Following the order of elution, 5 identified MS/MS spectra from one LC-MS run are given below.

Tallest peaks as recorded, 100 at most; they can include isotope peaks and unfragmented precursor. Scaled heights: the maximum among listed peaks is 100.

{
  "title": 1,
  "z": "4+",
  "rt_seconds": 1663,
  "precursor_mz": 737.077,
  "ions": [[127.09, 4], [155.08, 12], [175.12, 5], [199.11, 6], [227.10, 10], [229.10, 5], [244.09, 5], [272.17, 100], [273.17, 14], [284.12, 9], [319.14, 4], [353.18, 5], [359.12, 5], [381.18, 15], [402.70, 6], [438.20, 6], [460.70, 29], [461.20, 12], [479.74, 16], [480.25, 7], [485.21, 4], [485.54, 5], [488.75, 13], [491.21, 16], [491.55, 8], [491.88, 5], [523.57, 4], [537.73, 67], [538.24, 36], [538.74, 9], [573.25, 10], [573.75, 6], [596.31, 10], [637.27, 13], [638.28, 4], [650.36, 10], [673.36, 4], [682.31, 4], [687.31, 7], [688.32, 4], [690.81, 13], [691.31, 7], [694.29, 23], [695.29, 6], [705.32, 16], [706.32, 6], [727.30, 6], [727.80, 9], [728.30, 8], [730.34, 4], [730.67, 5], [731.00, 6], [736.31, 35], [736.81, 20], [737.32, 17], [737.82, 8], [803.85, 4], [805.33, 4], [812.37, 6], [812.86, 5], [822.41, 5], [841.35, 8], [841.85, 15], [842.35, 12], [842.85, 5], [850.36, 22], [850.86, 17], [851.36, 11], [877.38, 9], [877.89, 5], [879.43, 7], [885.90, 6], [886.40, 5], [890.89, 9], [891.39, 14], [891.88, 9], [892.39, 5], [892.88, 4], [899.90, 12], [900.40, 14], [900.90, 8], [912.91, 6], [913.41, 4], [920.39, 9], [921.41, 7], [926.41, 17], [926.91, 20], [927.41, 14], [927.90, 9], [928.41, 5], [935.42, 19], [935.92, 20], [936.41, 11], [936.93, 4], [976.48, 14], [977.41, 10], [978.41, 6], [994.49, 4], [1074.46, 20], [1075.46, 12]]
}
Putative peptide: QDDQKEEGARGPC[Carbamidomethyl]PMVAPGPEGPST[Phospho]PR picked at isotope +2
Estimated probability: 90%
Also possible: QDDQKEEGARGPC[Carbamidomethyl]PMVAPGPEGPS[Phospho]TPR picked at isotope +2 (10%)
Too few site-determining ions to place the modification firmly.
Protein: Filensin (BFSP1, Q06002)
Position in protein: 650-676
Taxon: Bos taurus
Measured neutral mass: 2944.279 Da (M+2 peak)
Order taken from the database: Q1-D2, Q4-C13, P20-E21, P23-T25
Assignments for the first candidate:
ion	m/z
internal GP-CO	127.09
internal GP	155.08
y1	175.12
internal PE-CO	199.11
internal PE	227.10
internal PM	229.10
b2	244.09
y2	272.17
y2 isotope	273.17
internal GPE	284.12
y5^2	319.14
b3	359.12
internal PGPE	381.18
internal PGPEG	438.20
y8^2	460.70
y8^2 isotope	461.20
y10-H3PO4^2	488.75
b13^3	491.21
b13^3 isotope	491.55
b13^3 2nd isotope	491.88
b14^3	523.57
y10^2	537.73
y10^2 isotope	538.24
y10^2 2nd isotope	538.74
y11^2	573.25
y11^2 isotope	573.75
y6-H3PO4	596.31
y5	637.27
y5 isotope	638.28
y6	694.29
y6 isotope	695.29
b13-NH3^2	727.80
y7-H2O	805.33
y8-H3PO4	822.41
b15-H2O^2	841.35
b15-NH3^2	841.85
b15-NH3^2 isotope	842.35
b15-NH3^2 2nd isotope	842.85
b15^2	850.36
b15^2 isotope	850.86
b15^2 2nd isotope	851.36
y9-H3PO4	879.43
b16-H2O^2	890.89
b16-H2O^2 isotope	891.39
b16-H2O^2 2nd isotope	891.88
b16-H2O^2 3rd isotope	892.39
b16^2	899.90
b16^2 isotope	900.40
b16^2 2nd isotope	900.90
y8	920.39
b17-H2O^2	926.41
b17-H2O^2 isotope	926.91
b17-H2O^2 2nd isotope	927.41
b17-H2O^2 3rd isotope	927.90
b17^2	935.42
b17^2 isotope	935.92
b17^2 2nd isotope	936.41
y10-H3PO4	976.48
y9	977.41
y9 isotope	978.41
y10	1074.46
y10 isotope	1075.46

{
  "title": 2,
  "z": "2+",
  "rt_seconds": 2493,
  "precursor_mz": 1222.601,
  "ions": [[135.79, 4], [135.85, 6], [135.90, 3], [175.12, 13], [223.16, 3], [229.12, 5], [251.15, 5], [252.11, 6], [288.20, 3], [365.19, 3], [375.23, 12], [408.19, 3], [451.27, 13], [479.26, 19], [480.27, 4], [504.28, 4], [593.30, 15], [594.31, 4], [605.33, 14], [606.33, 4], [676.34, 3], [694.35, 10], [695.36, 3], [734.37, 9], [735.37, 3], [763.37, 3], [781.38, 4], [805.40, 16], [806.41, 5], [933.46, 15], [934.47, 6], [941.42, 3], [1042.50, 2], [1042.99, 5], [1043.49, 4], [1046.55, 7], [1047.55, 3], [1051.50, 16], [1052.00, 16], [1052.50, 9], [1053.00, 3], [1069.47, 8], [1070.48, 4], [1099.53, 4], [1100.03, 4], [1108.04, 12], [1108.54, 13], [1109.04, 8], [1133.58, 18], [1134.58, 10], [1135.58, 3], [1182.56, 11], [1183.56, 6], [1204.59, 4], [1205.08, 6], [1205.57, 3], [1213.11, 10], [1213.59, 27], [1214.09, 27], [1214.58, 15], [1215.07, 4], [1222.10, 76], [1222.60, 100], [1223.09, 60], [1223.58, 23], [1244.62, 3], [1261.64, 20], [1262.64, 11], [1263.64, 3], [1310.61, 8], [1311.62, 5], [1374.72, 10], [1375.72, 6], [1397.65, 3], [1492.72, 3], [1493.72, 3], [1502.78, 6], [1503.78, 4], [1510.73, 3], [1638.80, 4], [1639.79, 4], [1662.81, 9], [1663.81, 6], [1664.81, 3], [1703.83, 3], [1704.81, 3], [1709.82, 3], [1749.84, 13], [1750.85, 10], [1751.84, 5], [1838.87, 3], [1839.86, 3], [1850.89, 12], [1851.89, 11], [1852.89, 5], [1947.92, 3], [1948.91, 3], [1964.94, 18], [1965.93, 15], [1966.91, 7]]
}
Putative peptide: VELHNTSC[Carbamidomethyl]QIQSLQAETESLR picked at isotope +1
Estimated probability: 99%
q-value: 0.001
Protein: Phakinin (BFSP2, Q28177)
Position in protein: 319-339
Taxon: Bos taurus
Measured neutral mass: 2443.187 Da (M+1 peak)
Order taken from the database: V1-E2
Assignments:
ion	m/z
y1	175.12
internal LH-CO	223.16
b2	229.12
internal LH	251.15
internal HN	252.11
y2	288.20
internal LHN	365.19
y3	375.23
a4	451.27
b4	479.26
b4 isotope	480.27
y4	504.28
b5	593.30
b5 isotope	594.31
y5	605.33
y5 isotope	606.33
b6-H2O	676.34
b6	694.35
b6 isotope	695.36
y6	734.37
y6 isotope	735.37
b7-H2O	763.37
b7	781.38
y7	805.40
y7 isotope	806.41
y8	933.46
y8 isotope	934.47
b8	941.42
y18-H2O^2	1042.50
y18-NH3^2	1042.99
y18-NH3^2 isotope	1043.49
y9	1046.55
y9 isotope	1047.55
y18^2	1051.50
y18^2 isotope	1052.00
y18^2 2nd isotope	1052.50
y18^2 3rd isotope	1053.00
b9	1069.47
b9 isotope	1070.48
y19-NH3^2	1099.53
y19-NH3^2 isotope	1100.03
y19^2	1108.04
y19^2 isotope	1108.54
y19^2 2nd isotope	1109.04
y10	1133.58
y10 isotope	1134.58
y10 2nd isotope	1135.58
b10	1182.56
b10 isotope	1183.56
precursor-NH3^2	1213.59
precursor-NH3^2 isotope	1214.09
precursor-NH3^2 2nd isotope	1214.58
precursor^2	1222.10
precursor^2 isotope	1222.60
precursor^2 2nd isotope	1223.09
precursor^2 3rd isotope	1223.58
y11-NH3	1244.62
y11	1261.64
y11 isotope	1262.64
y11 2nd isotope	1263.64
b11	1310.61
b11 isotope	1311.62
y12	1374.72
y12 isotope	1375.72
b12	1397.65
b13-H2O	1492.72
b13-NH3	1493.72
y13	1502.78
y13 isotope	1503.78
b13	1510.73
b14	1638.80
b14 isotope	1639.79
y14	1662.81
y14 isotope	1663.81
y14 2nd isotope	1664.81
b15	1709.82
y15	1749.84
y15 isotope	1750.85
y15 2nd isotope	1751.84
b16	1838.87
b16 isotope	1839.86
y16	1850.89
y16 isotope	1851.89
y16 2nd isotope	1852.89
y17-NH3	1947.92
y17-NH3 isotope	1948.91
y17	1964.94

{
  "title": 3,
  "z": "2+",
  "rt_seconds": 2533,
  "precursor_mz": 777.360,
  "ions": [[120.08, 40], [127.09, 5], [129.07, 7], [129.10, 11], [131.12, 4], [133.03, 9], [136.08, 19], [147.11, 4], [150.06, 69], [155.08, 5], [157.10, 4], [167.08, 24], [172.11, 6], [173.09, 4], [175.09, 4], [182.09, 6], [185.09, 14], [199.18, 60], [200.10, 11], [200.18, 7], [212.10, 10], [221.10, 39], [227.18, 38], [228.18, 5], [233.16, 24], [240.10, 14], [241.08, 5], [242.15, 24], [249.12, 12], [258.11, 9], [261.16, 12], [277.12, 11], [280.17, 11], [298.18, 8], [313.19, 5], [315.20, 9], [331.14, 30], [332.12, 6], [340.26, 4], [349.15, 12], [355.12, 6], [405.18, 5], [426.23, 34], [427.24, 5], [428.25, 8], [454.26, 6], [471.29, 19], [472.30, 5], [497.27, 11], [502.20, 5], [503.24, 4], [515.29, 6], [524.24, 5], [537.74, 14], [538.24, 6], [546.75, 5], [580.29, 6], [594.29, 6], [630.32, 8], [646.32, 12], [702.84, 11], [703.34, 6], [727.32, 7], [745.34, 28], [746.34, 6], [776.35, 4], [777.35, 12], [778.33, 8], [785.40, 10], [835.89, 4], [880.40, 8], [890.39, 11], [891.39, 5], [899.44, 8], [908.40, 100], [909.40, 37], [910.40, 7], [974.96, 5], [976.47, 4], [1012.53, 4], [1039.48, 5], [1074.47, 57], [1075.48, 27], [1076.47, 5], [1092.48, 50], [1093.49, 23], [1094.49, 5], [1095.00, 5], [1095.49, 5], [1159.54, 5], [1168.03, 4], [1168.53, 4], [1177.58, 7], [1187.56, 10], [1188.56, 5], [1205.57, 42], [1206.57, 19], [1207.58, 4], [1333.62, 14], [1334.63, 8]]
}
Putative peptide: KGELSDDYPSLQAM
Estimated probability: 99%
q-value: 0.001
Protein: Beta-crystallin A4 (CRYBA4, P11842)
Position in protein: 133-146
Taxon: Bos taurus
Measured neutral mass: 1552.705 Da
Order taken from the database: K1-L4
Assignments:
ion	m/z
immonium Y	136.08
y1	150.06
internal PS-CO	157.10
internal PS-H2O	167.08
internal QA-CO	172.11
internal PS	185.09
internal QA	200.10
y2	221.10
internal LQ	242.15
internal PSL-H2O	280.17
internal PSL	298.18
internal LQA	313.19
y3-H2O	331.14
y3-NH3	332.12
y3	349.15
internal PSLQ	426.23
internal PSLQ isotope	427.24
b4	428.25
b5-H2O	497.27
b9^2	503.24
b5	515.29
b10-H2O^2	537.74
b10-H2O^2 isotope	538.24
b10^2	546.75
b11-H2O^2	594.29
y6	646.32
b13^2	702.84
b13^2 isotope	703.34
b7-H2O	727.32
b7	745.34
b7 isotope	746.34
a8	880.40
b8-H2O	890.39
b8-H2O isotope	891.39
b8	908.40
b8 isotope	909.40
b8 2nd isotope	910.40
b10-H2O	1074.47
b10-H2O isotope	1075.48
b10-H2O 2nd isotope	1076.47
b10	1092.48
b10 isotope	1093.49
b10 2nd isotope	1094.49
b10 3rd isotope	1095.49
a11	1177.58
b11-H2O	1187.56
b11-H2O isotope	1188.56
b11	1205.57
b11 isotope	1206.57
b11 2nd isotope	1207.58
b12	1333.62
b12 isotope	1334.63

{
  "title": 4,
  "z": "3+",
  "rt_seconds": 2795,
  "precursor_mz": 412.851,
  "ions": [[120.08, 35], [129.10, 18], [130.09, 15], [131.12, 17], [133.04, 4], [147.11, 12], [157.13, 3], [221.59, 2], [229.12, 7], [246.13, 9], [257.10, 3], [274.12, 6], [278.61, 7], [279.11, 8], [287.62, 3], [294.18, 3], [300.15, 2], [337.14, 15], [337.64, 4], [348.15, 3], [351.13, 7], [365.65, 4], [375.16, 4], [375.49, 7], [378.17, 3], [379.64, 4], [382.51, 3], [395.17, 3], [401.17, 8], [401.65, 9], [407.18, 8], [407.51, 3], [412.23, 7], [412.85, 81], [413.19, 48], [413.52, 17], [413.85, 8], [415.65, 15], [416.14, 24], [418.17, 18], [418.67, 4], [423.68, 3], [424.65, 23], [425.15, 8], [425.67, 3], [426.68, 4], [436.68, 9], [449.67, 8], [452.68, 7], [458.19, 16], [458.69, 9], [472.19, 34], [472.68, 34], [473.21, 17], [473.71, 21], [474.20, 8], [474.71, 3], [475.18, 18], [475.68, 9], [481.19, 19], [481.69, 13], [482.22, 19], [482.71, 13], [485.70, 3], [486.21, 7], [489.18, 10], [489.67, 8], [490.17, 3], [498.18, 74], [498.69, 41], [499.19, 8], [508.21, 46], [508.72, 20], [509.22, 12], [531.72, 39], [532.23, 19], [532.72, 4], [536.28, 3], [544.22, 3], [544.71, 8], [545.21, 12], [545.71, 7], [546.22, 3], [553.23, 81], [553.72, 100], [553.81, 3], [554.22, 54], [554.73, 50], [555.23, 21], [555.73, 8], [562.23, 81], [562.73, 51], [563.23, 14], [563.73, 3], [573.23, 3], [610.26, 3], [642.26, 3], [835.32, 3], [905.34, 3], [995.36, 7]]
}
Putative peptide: LC[Carbamidomethyl]LFEGANFK + a calcium ion in place of two protons (+37.947 Da) (site open)
Estimated probability: 90%
Protein: Beta-crystallin B1 (CRYBB1, P07318)
Position in protein: 152-161
Taxon: Bos taurus
Measured neutral mass: 1235.531 Da
Assignments:
ion	m/z
immonium F	120.08
y1-H2O	129.10
y1-NH3	130.09
immonium C(cam)	133.04
y1	147.11
a2	246.13
b2	274.12
y2	294.18
y9^3	375.16
precursor-NH3^3	407.18
precursor-NH3^3 isotope	407.51
precursor^3	412.85
precursor^3 isotope	413.19
precursor^3 2nd isotope	413.52
y7^2	425.67
y8-H2O^2	473.21
y8-NH3^2	473.71
y8-NH3^2 isotope	474.20
y8-NH3^2 2nd isotope	474.71
y8^2	482.22
y8^2 isotope	482.71
y5	536.28
y9-H2O^2	553.23
y9-NH3^2	553.72
y9-NH3^2 isotope	554.22
y9-NH3^2 2nd isotope	554.73
y9-NH3^2 3rd isotope	555.23
y9^2	562.23
y9^2 isotope	562.73
y9^2 2nd isotope	563.23

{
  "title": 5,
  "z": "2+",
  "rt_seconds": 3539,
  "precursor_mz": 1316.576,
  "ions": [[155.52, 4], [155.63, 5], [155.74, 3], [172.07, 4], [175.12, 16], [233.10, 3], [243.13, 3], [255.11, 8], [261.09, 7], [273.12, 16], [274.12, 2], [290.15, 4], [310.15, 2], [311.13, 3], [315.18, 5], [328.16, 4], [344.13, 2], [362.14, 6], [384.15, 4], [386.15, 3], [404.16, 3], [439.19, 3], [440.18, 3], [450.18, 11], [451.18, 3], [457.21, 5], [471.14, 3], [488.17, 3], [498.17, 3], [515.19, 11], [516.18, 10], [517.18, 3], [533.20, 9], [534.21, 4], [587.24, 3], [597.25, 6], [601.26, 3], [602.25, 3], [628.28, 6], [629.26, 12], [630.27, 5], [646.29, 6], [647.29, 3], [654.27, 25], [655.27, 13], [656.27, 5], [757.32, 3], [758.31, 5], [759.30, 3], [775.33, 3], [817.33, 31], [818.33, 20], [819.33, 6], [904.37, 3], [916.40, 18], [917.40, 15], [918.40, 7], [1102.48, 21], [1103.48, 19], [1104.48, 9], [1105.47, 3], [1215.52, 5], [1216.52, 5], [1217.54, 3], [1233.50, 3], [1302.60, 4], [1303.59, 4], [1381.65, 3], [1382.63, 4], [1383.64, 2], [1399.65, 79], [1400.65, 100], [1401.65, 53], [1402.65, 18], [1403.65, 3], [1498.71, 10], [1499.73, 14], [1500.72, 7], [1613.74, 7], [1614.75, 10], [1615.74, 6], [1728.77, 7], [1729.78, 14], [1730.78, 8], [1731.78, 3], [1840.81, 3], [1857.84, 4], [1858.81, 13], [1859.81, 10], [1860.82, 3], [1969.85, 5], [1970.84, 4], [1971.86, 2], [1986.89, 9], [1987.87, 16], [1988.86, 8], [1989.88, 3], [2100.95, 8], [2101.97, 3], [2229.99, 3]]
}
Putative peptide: GNTMEIQ[Deamidated]EDDVPSLWVYGFC[Carbamidomethyl]DR
Estimated probability: 95%
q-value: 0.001
Protein: Beta-crystallin B1 (CRYBB1, P07318)
Position in protein: 162-183
Taxon: Bos taurus
Measured neutral mass: 2631.137 Da
Order taken from the database: G1-N2, S13-L14
Assignments:
ion	m/z
b2	172.07
y1	175.12
internal TM	233.10
internal EI	243.13
b3-H2O	255.11
internal ME	261.09
b3	273.12
b3 isotope	274.12
y2	290.15
internal TME-H2O	344.13
internal TME	362.14
b4-H2O	386.15
b4	404.16
y3	450.18
y3 isotope	451.18
b5-H2O	515.19
b5-NH3	516.18
b5-NH3 isotope	517.18
b5	533.20
b5 isotope	534.21
y4	597.25
b6-H2O	628.28
b6-NH3	629.26
b6-NH3 isotope	630.27
b6	646.29
b6 isotope	647.29
y5	654.27
y5 isotope	655.27
y5 2nd isotope	656.27
b7-H2O	757.32
b7	775.33
y6	817.33
y6 isotope	818.33
y6 2nd isotope	819.33
b8	904.37
y7	916.40
y7 isotope	917.40
y7 2nd isotope	918.40
y8	1102.48
y8 isotope	1103.48
y8 2nd isotope	1104.48
b11	1233.50
y10	1302.60
y11-H2O	1381.65
y11-NH3	1382.63
y11-NH3 isotope	1383.64
y11	1399.65
y11 isotope	1400.65
y11 2nd isotope	1401.65
y11 3rd isotope	1402.65
y12	1498.71
y12 isotope	1499.73
y12 2nd isotope	1500.72
y13	1613.74
y13 isotope	1614.75
y13 2nd isotope	1615.74
y14	1728.77
y14 isotope	1729.78
y14 2nd isotope	1730.78
y14 3rd isotope	1731.78

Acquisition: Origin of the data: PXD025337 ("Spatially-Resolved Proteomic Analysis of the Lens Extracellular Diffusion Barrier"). Species sampled: Bos taurus. Sample details: material: lens cortex (laser capture microdissected). Protein cleavage by trypsin. Fragment spectra were generated by HCD and measured on Q Exactive Plus.